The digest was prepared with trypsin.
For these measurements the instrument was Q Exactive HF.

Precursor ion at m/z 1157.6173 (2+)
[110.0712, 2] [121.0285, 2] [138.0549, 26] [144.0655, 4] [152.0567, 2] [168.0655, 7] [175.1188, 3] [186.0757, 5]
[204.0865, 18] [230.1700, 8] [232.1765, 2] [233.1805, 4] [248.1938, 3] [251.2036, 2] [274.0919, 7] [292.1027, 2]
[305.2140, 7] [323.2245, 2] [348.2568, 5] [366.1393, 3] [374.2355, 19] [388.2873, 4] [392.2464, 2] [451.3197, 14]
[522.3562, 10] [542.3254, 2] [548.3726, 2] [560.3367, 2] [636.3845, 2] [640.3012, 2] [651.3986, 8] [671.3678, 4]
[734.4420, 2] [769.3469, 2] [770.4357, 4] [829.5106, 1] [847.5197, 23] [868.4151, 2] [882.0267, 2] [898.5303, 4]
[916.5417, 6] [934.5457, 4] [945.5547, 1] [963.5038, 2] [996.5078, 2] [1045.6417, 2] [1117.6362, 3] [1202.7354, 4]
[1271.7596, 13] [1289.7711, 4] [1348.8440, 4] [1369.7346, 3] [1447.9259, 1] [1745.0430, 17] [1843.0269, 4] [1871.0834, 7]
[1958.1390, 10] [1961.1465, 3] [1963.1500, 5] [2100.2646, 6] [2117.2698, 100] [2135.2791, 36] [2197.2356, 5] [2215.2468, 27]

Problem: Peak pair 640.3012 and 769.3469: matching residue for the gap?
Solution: The peaks are 129.0457 apart, matching glutamate (E) with residue mass 129.0426.

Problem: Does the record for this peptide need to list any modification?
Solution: Yes. Modification(s): a TMTpro tag on the N-terminus, phosphorylation on S1, a TMTpro tag on K6, phosphorylation on S7 and a TMTpro tag on K12.

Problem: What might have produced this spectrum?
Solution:
#1 [+304.2071]-S[+79.9663]PAEVK[+304.2071]S[+79.9663]PVEAK[+304.2071] | 99%

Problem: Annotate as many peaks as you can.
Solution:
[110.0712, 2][n/a] [121.0285, 2][n/a] [138.0549, 26][n/a] [144.0655, 4][n/a] [152.0567, 2][n/a] [168.0655, 7][n/a] [175.1188, 3][n/a] [186.0757, 5][n/a]
[204.0865, 18][n/a] [230.1700, 8][n/a] [232.1765, 2][n/a] [233.1805, 4][n/a] [248.1938, 3][n/a] [251.2036, 2][n/a] [274.0919, 7][n/a] [292.1027, 2][n/a]
[305.2140, 7][tag ion] [323.2245, 2][n/a] [348.2568, 5][n/a] [366.1393, 3][n/a] [374.2355, 19][n/a] [388.2873, 4][n/a] [392.2464, 2][n/a] [451.3197, 14][y1]
[522.3562, 10][y2] [542.3254, 2][b3-H3PO4] [548.3726, 2][n/a] [560.3367, 2][n/a] [636.3845, 2][n/a] [640.3012, 2][b3] [651.3986, 8][y3] [671.3678, 4][b4-H3PO4]
[734.4420, 2][n/a] [769.3469, 2][b4] [770.4357, 4][b5-H3PO4] [829.5106, 1][y5-H2O] [847.5197, 23][y5] [868.4151, 2][b5] [882.0267, 2][n/a] [898.5303, 4][n/a]
[916.5417, 6][y6-H3PO4] [934.5457, 4][n/a] [945.5547, 1][n/a] [963.5038, 2][n/a] [996.5078, 2][y6-H2O] [1045.6417, 2][n/a] [1117.6362, 3][n/a] [1202.7354, 4][b6-H3PO4]
[1271.7596, 13][n/a] [1289.7711, 4][n/a] [1348.8440, 4][y7-H3PO4] [1369.7346, 3][b7-H3PO4] [1447.9259, 1][n/a] [1745.0430, 17][y11-H3PO4] [1843.0269, 4][y11] [1871.0834, 7][n/a]
[1958.1390, 10][n/a] [1961.1465, 3][n/a] [1963.1500, 5][n/a] [2100.2646, 6][n/a] [2117.2698, 100][n/a] [2135.2791, 36][n/a] [2197.2356, 5][n/a] [2215.2468, 27][n/a]

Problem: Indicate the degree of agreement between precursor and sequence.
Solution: Error -0.2 ppm vs. calculated m/z 1157.6175.

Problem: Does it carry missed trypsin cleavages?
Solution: The count is 1, after K6.

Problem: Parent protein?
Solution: Neurofilament heavy polypeptide (Nefh, P16884), residues 606 to 617.